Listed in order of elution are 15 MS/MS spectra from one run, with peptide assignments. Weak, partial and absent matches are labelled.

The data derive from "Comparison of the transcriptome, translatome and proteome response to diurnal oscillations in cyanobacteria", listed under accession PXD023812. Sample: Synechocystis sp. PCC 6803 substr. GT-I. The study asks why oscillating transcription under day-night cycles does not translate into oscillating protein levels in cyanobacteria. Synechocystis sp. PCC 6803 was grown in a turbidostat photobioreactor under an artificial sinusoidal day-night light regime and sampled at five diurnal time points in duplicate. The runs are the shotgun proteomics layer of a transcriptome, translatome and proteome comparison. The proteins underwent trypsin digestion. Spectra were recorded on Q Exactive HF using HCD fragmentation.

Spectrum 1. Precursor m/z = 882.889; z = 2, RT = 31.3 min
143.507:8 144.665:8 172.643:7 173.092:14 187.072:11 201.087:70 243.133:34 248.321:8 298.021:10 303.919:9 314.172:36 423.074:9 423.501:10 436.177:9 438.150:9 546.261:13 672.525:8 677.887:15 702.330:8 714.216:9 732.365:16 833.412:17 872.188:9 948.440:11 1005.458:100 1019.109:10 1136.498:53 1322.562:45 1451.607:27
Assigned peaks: y5 = 546.261 | y7 +SV = 732.365 | y8 +T = 833.412 | y9 +D = 948.440 | y10 +G = 1005.458 | y11 +M = 1136.498 | y13 +GE = 1322.562 | y14 +E = 1451.607 | b2 +AE = 201.087 | b3 +I = 314.172 | a2 = 173.092 | EG internal = 187.072 | EI internal = 243.133
Best match: AEIEGEMGDTSVGS[Formyl]QAR (prob. 0.80)

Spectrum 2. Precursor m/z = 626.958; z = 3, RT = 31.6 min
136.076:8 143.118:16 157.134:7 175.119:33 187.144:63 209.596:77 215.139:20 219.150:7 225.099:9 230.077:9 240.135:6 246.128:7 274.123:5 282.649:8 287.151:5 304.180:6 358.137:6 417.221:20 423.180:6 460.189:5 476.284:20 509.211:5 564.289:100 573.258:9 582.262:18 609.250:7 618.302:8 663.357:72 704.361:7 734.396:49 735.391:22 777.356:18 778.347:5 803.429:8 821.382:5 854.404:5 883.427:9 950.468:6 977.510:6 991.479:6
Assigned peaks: y1 +R = 175.119 | y3 +QN = 417.221 | y4 +F = 564.289 | y4++ = 282.649 | y5 +V = 663.357 | y6 +A = 734.396 | b2 +TL = 215.139 | b5 +N[Deamidated]N[Deamidated]Q = 573.258 | a2 = 187.144 | DN internal = 230.077
Best match: TLN[Deamidated]N[Deamidated]QTDNNQAVFQNR (prob. 0.25); alternatively TLNN[Deamidated]QTDN[Deamidated]NQAVFQNR (prob. 0.10); alternatively TLNN[Deamidated]QTDNN[Deamidated]QAVFQNR (prob. 0.10); alternatively TLN[Deamidated]NQTDN[Deamidated]NQAVFQNR (prob. 0.10)

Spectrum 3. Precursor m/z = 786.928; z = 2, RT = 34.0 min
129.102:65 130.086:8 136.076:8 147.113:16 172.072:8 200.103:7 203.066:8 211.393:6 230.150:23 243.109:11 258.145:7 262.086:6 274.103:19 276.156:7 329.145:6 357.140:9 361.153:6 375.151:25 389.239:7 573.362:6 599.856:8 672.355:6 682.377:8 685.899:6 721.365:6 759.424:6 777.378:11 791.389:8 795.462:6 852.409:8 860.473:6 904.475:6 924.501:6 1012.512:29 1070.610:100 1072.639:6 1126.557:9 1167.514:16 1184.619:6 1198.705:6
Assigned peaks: y1 +K = 147.113 | y2 +E = 276.156 | y3 +L = 389.239 | y5 +AL = 573.362 | y7 +GE = 759.424 | y8 +T = 860.473 | y10 +PL = 1070.610 | y11 +K = 1198.705 | y11++ = 599.856 | y13++ +AT = 685.899 | b2 +SN[Deamidated] = 203.066 | b3 +A = 274.103 | b4 +T = 375.151 | b12 = 1184.619 | y1-H2O = 129.102 | y1-NH3 = 130.086 | y2-H2O = 258.145 | b4-H2O = 357.140 | TK internal = 230.150
Best match: SN[Deamidated]ATKPLTGEALLEK (prob. 0.98)
Calculated monoisotopic mass: 1571.8407 Da | Cleavages seen: 10 of 14 | Source protein: Sll0822 protein (sll0822, Q55432) | Location: 4-18 | Residues whose order the peaks leave open: S1-N2, P6-L7, G9-E10, A11-L12

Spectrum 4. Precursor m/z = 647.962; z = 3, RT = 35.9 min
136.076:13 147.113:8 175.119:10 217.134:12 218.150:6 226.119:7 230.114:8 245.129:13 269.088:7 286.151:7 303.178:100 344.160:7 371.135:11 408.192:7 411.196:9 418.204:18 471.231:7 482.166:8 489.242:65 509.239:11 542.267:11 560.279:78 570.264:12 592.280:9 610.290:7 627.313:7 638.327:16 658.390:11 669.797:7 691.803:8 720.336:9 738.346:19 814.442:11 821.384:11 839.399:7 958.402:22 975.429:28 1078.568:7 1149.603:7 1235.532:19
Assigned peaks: y1 +R = 175.119 | y2 +Q = 303.178 | y3 +D = 418.204 | y4 +A = 489.242 | y5 +A = 560.279 | y7 +NF = 821.384 | y7++ = 411.196 | y9 +GN[Ammonia-loss] = 975.429 | b2 +FP = 245.129 | b3 +Y = 408.192 | b4 +T = 509.239 | b5 +T = 610.290 | b6 +Q = 738.346 | b7 +T = 839.399 | b11 = 1235.532 | y2-NH3 = 286.151 | y4-H2O = 471.231 | y5-H2O = 542.267 | y9-NH3 = 958.402 | b5-H2O = 592.280 | b6-H2O = 720.336 | a2 = 217.134 | TQ internal = 230.114 | GN[Ammonia-loss]N internal = 269.088 | immonium Y = 136.076
Best match: FPYTTQTQGN[Ammonia-loss]NFAADQR (prob. 0.50); alternatively FPYTTQTQGNN[Ammonia-loss]FAADQR (prob. 0.25)

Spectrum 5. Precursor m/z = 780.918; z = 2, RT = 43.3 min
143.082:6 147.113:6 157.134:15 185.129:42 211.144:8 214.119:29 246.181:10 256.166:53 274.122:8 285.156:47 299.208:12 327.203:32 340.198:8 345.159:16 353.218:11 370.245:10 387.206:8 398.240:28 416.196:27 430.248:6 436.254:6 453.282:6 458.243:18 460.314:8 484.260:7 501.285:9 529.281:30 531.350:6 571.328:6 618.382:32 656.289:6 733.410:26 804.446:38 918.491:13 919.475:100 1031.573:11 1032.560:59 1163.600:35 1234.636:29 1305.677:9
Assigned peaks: y1 +K = 147.113 | y2 +V = 246.181 | y4 +TI = 460.314 | y5 +A = 531.350 | y6 +S = 618.382 | y7 +N[Deamidated] = 733.410 | y8 +A = 804.446 | y9 +N[Deamidated] = 919.475 | y10 +I = 1032.560 | y11 +M = 1163.600 | y12 +A = 1234.636 | y13 +A = 1305.677 | b2 +IA = 185.129 | b3 +A = 256.166 | b4 +A = 327.203 | b5 +A = 398.240 | b6 +M = 529.281 | a2 = 157.134 | a4 = 299.208 | a5 = 370.245 | a6 = 501.285 | AA internal = 143.082 | AAA internal = 214.119 | AAM internal = 274.122 | AAAA internal = 285.156 | AAAM internal = 345.159 | AAMI internal = 387.206
Best match: IAAAAMIN[Deamidated]AN[Deamidated]SATIVK (prob. 0.98)
Calculated monoisotopic mass: 1559.8229 Da | Cleavages seen: 13 of 15 | Source protein: Allophycocyanin subunit beta-18 (apcF, P74551) | Location: 38-53 | Residues whose order the peaks leave open: I1-A2, T13-I14

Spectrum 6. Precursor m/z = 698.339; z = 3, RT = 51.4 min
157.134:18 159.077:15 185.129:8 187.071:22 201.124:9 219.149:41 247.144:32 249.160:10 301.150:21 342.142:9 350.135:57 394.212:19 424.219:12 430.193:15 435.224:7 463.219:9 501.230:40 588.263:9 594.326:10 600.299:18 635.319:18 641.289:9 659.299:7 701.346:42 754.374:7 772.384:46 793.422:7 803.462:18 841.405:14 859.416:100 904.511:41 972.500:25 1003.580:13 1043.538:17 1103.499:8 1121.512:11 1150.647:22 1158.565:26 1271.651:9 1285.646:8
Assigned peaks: y3 +GN[Ammonia-loss]K = 301.150 | y4 +E = 430.193 | y5 +A = 501.230 | y6 +V = 600.299 | y7 +T = 701.346 | y8 +A = 772.384 | y9 +S = 859.416 | y10 +L = 972.500 | y11 +A = 1043.538 | y12 +D = 1158.565 | y13 +L = 1271.651 | b2 +GE = 187.071 | b3 +Y = 350.135 | b4 +L = 463.219 | b11 = 1121.512 | y8-H2O = 754.374 | y9-H2O = 841.405 | b11-H2O = 1103.499 | a2 = 159.077 | a4 = 435.224 | AL-CO internal = 157.134 | AL internal = 185.129 | LS internal = 201.124
Best match: GEYLSGSQLDALSATVAEGN[Ammonia-loss]K (prob. 0.75)

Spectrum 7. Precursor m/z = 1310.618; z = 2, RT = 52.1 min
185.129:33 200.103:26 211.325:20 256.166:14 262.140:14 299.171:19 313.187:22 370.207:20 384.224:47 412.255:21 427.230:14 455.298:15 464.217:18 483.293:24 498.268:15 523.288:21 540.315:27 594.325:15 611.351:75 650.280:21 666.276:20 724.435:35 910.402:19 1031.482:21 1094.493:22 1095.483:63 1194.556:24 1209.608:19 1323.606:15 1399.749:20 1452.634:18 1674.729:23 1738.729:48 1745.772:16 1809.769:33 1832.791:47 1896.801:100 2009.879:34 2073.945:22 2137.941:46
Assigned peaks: y2 +DK = 262.140 | y4 +AM = 464.217 | y6 +AN[Deamidated] = 650.280 | y8 +M[Oxidation]I = 910.402 | y10 +GQ = 1095.483 | y11 +V = 1194.556 | y13 +EE = 1452.634 | y16 +GND = 1738.729 | y17 +A = 1809.769 | y18 +S = 1896.801 | y19 +I = 2009.879 | y21 +GA = 2137.941 | b2 +AI = 185.129 | b3 +A = 256.166 | b4 +Q = 384.224 | b5 +V = 483.293 | b6 +G = 540.315 | b7 +A = 611.351 | b8 +I = 724.435 | y10-CH4SO = 1031.482 | y16-CH4SO = 1674.729 | y17-CH4SO = 1745.772 | y18-CH4SO = 1832.791 | y21-CH4SO = 2073.945 | b6-NH3 = 523.288 | b7-NH3 = 594.325 | a5 = 455.298 | AQ internal = 200.103 | AQV internal = 299.171 | IAQ internal = 313.187 | IAQV internal = 412.255
Best match: AIAQVGAISAGNDEEVGQM[Oxidation]IAN[Deamidated]AMDK (prob. 0.99)
Calculated monoisotopic mass: 2619.2156 Da | Cleavages seen: 16 of 25 | Source protein: Chaperonin GroEL 1 (groEL1, Q05972) | Location: 142-167 | Residues whose order the peaks leave open: A1-I2, G11-D13, G17-Q18, M19-I20, A21-N22, A23-M24, D25-K26

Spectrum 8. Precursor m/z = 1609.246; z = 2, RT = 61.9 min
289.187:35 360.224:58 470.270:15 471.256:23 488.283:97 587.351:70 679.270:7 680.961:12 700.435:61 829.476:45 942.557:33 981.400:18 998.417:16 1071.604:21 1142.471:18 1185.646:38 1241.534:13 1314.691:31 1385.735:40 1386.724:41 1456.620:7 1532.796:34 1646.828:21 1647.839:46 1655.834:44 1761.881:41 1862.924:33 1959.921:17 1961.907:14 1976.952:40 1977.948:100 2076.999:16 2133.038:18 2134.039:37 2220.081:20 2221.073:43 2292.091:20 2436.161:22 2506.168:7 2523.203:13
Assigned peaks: y3 +AAK = 289.187 | y4 +A = 360.224 | y5 +Q = 488.283 | y6 +V = 587.351 | y7 +L = 700.435 | y8 +E = 829.476 | y9 +L = 942.557 | y10 +E = 1071.604 | y11 +N = 1185.646 | y12 +E = 1314.691 | y13 +A = 1385.735 | y14 +F = 1532.796 | y15 +N = 1646.828 | y16 +N[Deamidated] = 1761.881 | y17 +T = 1862.924 | y18 +N = 1976.952 | y20 +GV = 2133.038 | y21 +S = 2220.081 | b10 = 998.417 | b12 +SG = 1142.471 | b13 +V = 1241.534 | b15 +NT = 1456.620 | y5-NH3 = 471.256 | y18-NH3 = 1959.921 | b6-NH3 = 679.270 | b10-NH3 = 981.400 | y20 13C = 2134.039 | y21 13C = 2221.073
Best match: VNYN[Deamidated]GFSGSASGVNTN[Deamidated]NFAENELELVQAAAK (prob. 0.50); alternatively VNYN[Deamidated]GFSGSASGVNTNN[Deamidated]FAENELELVQAAAK (prob. 0.20); alternatively VN[Deamidated]YNGFSGSASGVNTN[Deamidated]NFAENELELVQAAAK (prob. 0.15); alternatively VN[Deamidated]YNGFSGSASGVNTNN[Deamidated]FAENELELVQAAAK (prob. 0.05)
Source protein: Photosystem I reaction center subunit IV (psaE, P12975) | Location: 44-74

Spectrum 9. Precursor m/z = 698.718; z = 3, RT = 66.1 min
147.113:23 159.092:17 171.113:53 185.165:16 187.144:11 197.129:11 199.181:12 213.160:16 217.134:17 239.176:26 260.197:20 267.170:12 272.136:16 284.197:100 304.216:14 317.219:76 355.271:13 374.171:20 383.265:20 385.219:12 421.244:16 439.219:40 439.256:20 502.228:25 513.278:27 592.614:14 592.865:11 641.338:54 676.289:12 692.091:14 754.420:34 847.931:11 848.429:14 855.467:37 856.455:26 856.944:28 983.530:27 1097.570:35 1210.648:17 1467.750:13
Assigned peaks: y2 +N[Ammonia-loss]R = 272.136 | y3 +I = 385.219 | y4 +Q = 513.278 | y5 +Q = 641.338 | y6 +L = 754.420 | y7 +T = 855.467 | y8 +Q = 983.530 | y9 +N = 1097.570 | y10 +L = 1210.648 | y12 +EQ = 1467.750 | b2 +AV = 171.113 | b3 +I = 284.197 | b4 +V = 383.265 | y14-NH3++ = 847.931 | a4 = 355.271 | VI-CO internal = 185.165 | VP internal = 197.129 | VI internal = 213.160 | PFE internal = 374.171 | PFEQ internal = 502.228 | y14-NH3++ 13C = 848.429
Best match: AVIVPFEQLNQTLQQIN[Ammonia-loss]R (prob. 0.75)

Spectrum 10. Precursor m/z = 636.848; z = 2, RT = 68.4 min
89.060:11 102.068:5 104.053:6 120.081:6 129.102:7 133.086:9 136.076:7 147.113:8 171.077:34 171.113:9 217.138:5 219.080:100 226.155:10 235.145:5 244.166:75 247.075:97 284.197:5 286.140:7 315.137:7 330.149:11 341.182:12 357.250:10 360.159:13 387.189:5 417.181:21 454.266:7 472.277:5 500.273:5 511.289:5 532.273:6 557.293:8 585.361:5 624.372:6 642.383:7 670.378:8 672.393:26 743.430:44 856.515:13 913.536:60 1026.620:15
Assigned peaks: y1 +K = 147.113 | y2 +P = 244.166 | y3 +L = 357.250 | y5 +S[Formyl]L = 585.361 | y6 +S = 672.393 | y7 +A = 743.430 | y8 +L = 856.515 | y9 +G = 913.536 | y10 +L = 1026.620 | b2 +DM = 247.075 | b3 +L = 360.159 | b4 +G = 417.181 | y1-H2O = 129.102 | y2-H2O = 226.155 | a2 = 219.080 | LG internal = 171.113 | LGL internal = 284.197 | LASS[Formyl] internal = 387.189 | immonium M = 104.053
Best match: DMLGLASS[Formyl]LLPK (prob. 0.80); alternatively DMLGLAS[Formyl]SLLPK (prob. 0.05)
Source protein: CyanoQ (psbQ, P73048) | Location: 85-96

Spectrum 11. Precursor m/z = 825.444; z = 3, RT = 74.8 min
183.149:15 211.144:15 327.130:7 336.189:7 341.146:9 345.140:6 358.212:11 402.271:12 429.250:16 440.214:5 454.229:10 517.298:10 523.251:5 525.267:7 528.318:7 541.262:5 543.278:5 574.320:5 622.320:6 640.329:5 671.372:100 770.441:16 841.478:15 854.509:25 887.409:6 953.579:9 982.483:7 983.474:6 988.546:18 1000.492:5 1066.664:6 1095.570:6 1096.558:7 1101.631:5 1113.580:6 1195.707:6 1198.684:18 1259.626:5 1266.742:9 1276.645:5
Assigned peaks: y4 = 402.271 | y5 +N[Deamidated] = 517.298 | y6 +G = 574.320 | y7 +P = 671.372 | y7++ = 336.189 | y8 +V = 770.441 | y9 +A = 841.478 | y10 +F = 988.546 | y11 +L = 1101.631 | y12 +P = 1198.684 | b3 +ENT = 345.140 | b8 = 887.409 | b9 +L = 1000.492 | b10 +I = 1113.580 | b11 +Y = 1276.645 | b3-H2O = 327.130 | b4-H2O = 440.214 | b5-H2O = 541.262 | b6-H2O = 640.329 | b9-H2O = 982.483 | b9-NH3 = 983.474 | b10-H2O = 1095.570 | b10-NH3 = 1096.558 | b11-NH3 = 1259.626 | PL-CO internal = 183.149 | PL internal = 211.144 | PGN[Deamidated]A internal = 341.146 | PLF internal = 358.212 | PLFA internal = 429.250 | PGN[Deamidated]AI internal = 454.229 | PGN[Deamidated]AIA internal = 525.267 | PLFAV internal = 528.318
Best match: ENTLTVNDLIYPLFAVPGN[Deamidated]AIAK (prob. 0.98)
Calculated monoisotopic mass: 2473.3104 Da | Cleavages seen: 13 of 22 | Source protein: Delta-aminolevulinic acid dehydratase (hemB, P77969) | Location: 22-44 | Residues whose order the peaks leave open: E1-T3, L4-D8, A20-K23

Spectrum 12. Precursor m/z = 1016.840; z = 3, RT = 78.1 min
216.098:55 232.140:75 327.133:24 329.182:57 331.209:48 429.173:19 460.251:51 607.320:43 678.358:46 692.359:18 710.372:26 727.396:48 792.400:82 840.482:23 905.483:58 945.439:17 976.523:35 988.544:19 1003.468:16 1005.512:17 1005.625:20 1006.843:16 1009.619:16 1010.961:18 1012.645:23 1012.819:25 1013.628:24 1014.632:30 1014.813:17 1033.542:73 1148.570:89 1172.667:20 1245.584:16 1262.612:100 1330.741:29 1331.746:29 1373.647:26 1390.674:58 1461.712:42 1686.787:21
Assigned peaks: y2 +GR = 232.140 | y3 +V = 331.209 | y4 +E = 460.251 | y5 +F = 607.320 | y6 +A = 678.358 | y7 +N = 792.400 | y8 +L = 905.483 | y9 +A = 976.523 | y10 +G = 1033.542 | y11 +N[Deamidated] = 1148.570 | y12 +N = 1262.612 | y13 +Q = 1390.674 | y14 +A = 1461.712 | y18++ = 945.439 | b2 +TN = 216.098 | b3 +L = 329.182 | b7 = 727.396 | b8 +I = 840.482 | y12-NH3 = 1245.584 | y13-NH3 = 1373.647 | y16-NH3 = 1686.787 | b7-NH3 = 710.372 | AN[Deamidated]NQ internal = 429.173
Best match: TNLLDGLITAFAN[Deamidated]NQAQNN[Deamidated]GALNAFEVGR (prob. 0.60); alternatively TNLLDGLITAFANN[Deamidated]QAQNN[Deamidated]GALNAFEVGR (prob. 0.30)
Source protein: Phenylalanine--tRNA ligase beta subunit (pheT, P74296) | Location: 556-584

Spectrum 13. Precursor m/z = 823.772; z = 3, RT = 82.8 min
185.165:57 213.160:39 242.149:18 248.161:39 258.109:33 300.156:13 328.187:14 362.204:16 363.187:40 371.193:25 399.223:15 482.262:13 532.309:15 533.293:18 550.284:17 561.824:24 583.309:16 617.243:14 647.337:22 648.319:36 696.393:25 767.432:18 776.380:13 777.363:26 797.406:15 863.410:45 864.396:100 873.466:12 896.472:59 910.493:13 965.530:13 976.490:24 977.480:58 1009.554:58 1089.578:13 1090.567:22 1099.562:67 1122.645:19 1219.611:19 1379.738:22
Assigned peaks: y2 +TK = 248.161 | y3 +N[Deamidated] = 363.187 | y5 +GI = 533.293 | y6 +N[Deamidated] = 648.319 | y7 +E = 777.363 | y8 +S = 864.396 | y9 +L = 977.480 | y10 +L = 1090.567 | y11 +E = 1219.611 | b2 +IV = 213.160 | b3 +D = 328.187 | b6 +SPA = 583.309 | b7 +L = 696.393 | b8 +A = 767.432 | b9 +E = 896.472 | b10 +I = 1009.554 | b11 +I = 1122.645 | b13 +QE = 1379.738 | a2 = 185.165 | IQ internal = 242.149 | QE internal = 258.109 | IQE internal = 371.193 | PALAE internal = 482.262
Best match: IVDSPALAEIIQELLSEN[Deamidated]GIN[Deamidated]TK (prob. 0.95)
Calculated monoisotopic mass: 2468.2898 Da | Cleavages seen: 17 of 22 | Source protein: Membrane protein (pilM, P74186) | Location: 57-79 | Residues whose order the peaks leave open: I1-V2, S4-A6, G19-I20, T22-K23

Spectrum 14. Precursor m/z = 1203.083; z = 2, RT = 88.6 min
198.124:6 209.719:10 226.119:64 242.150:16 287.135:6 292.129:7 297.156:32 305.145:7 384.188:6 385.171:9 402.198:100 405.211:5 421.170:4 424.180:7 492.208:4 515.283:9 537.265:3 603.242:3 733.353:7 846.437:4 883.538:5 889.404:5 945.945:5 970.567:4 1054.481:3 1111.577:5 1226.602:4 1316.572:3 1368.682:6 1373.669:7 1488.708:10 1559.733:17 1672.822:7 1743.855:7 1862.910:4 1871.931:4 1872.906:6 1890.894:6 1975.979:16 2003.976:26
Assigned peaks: y3 +QAS = 305.145 | y4 +P = 402.198 | y5 +L = 515.283 | y11 = 1226.602 | y12 +F = 1373.669 | y13 +D = 1488.708 | y14 +A = 1559.733 | y15 +L = 1672.822 | y16 +A = 1743.855 | y17 +E = 1872.906 | b2 +IQ = 242.150 | b3 +Y = 405.211 | b6 +QEA = 733.353 | b7 +L = 846.437 | b11 = 1316.572 | b16 = 1890.894 | b17 +L = 2003.976 | y3-H2O = 287.135 | y4-H2O = 384.188 | y4-NH3 = 385.171 | a17 = 1975.979 | PQ-CO internal = 198.124 | PQ internal = 226.119 | QY internal = 292.129 | PQA internal = 297.156 | YQE internal = 421.170 | YQEA internal = 492.208
Best match: IQYQEALADFDSFLNLLPQAS plus a sodium ion in place of a proton (+21.982 Da), site not determined (prob. 0.90)
Source protein: CyanoQ (psbQ, P73048) | Location: 129-149

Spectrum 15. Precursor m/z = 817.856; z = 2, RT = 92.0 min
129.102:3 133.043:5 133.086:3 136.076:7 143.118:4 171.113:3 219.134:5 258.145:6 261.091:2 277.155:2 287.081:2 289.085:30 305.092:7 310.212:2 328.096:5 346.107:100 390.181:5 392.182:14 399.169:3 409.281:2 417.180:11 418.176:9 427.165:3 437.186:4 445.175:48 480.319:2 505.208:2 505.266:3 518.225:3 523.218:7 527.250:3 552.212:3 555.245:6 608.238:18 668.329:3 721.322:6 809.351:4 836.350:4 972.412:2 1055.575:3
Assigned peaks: y2 +LS = 219.134 | y5 +C[Carbamidomethyl]SG = 523.218 | b2 +[Formyl]-EM = 289.085 | b3 +G = 346.107 | b4 +V = 445.175 | b5 +Y = 608.238 | b6 +L = 721.322 | b7 +D = 836.350 | y3-H2O = 258.145 | y5-H2O = 505.208 | b3-H2O = 328.096 | b4-H2O = 427.165 | a2 = 261.091 | a4 = 417.180 | p-NH3++ = 809.351 | GL-CO internal = 143.118 | GL internal = 171.113 | YL internal = 277.155 | C[Carbamidomethyl]SG-H2O internal = 287.081 | C[Carbamidomethyl]SG internal = 305.092 | YLD internal = 392.182 | IC[Carbamidomethyl]SG internal = 418.176 | YIC[Carbamidomethyl] internal = 437.186 | LDYI internal = 505.266 | DYIC[Carbamidomethyl] internal = 552.212 | YLDY internal = 555.245 | immonium C(cam) = 133.043 | immonium Y = 136.076
Best match: [Formyl]-EMGVYLDYIC[Carbamidomethyl]SGLS (prob. 0.90)
Calculated monoisotopic mass: 1633.7004 Da | Cleavages seen: 8 of 13 | Source protein: Allophycocyanin beta chain (apcB, Q01952) | Location: 148-161 | Residues whose order the peaks leave open: E1-M2, Y8-I9, C10-G12, L13-S14